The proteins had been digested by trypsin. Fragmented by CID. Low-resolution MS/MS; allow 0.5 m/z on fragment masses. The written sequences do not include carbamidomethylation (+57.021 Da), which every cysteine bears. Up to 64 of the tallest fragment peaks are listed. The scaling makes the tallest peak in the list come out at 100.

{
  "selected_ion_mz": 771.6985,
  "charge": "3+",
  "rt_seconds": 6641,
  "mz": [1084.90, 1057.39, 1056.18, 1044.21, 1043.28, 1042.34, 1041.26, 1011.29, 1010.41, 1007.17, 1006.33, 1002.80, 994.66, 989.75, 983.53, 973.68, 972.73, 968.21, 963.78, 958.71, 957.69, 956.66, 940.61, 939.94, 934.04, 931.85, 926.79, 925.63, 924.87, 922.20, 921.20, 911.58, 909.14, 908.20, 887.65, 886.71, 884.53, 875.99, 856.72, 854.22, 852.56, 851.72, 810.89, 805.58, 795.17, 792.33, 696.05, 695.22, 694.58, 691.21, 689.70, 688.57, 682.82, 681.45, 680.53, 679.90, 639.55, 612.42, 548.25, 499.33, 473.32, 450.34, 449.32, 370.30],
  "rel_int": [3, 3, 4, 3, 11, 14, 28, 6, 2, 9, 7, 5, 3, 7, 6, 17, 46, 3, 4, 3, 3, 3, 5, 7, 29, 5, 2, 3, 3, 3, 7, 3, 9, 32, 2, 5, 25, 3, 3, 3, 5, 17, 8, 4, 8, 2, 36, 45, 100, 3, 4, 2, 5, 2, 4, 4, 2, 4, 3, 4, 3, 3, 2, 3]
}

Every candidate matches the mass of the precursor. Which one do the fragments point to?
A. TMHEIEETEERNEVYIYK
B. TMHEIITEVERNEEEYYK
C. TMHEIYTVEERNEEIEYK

Pick B, TMHEIITEVERNEEEYYK.

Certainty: very high
Peaks accounted for:
y3	473.32
y10++	679.90
y13++	851.72
y14++	908.20
y15++	972.73
y16++	1041.26
y16+++	694.58
b3	370.30
b4	499.33
b5	612.42